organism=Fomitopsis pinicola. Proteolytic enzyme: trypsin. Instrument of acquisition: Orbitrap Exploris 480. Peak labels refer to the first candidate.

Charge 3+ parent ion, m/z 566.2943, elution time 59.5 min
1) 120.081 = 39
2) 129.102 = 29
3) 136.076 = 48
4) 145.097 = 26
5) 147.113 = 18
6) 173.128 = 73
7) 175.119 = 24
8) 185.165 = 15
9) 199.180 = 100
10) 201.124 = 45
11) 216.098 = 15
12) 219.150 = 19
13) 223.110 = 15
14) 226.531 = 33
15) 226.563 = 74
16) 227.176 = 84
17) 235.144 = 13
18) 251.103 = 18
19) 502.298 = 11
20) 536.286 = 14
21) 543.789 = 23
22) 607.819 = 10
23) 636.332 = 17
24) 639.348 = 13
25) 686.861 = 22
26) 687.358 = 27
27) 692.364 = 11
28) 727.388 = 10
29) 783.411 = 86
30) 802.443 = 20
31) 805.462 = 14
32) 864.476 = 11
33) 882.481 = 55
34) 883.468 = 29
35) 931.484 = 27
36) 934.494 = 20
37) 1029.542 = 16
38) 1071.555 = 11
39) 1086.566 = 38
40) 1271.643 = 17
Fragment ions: 147.113 = y1 | 692.364 = y6 | 805.462 = y7 | 934.494 = y8 | 1071.555 = y9 | 536.286 = y9++ | 201.124 = b2 | 129.102 = y1-H2O | 173.128 = a2 | 120.081 = immonium F | 136.076 = immonium Y
Best hit: ISYVYHELFNNGIK
Confidence in the match: probable
Calculated monoisotopic mass: 1695.8621 Da
Precursor error: -0.6 ppm
Bond coverage: 6 of 13
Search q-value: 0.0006
Source protein: Vacuolar protein sorting-associated protein 1 (FOMPIDRAFT_1051435, S8E045)
Protein positions: 381-394
Order not shown by the fragments: I1-S2, Y3-Y5, F9-I13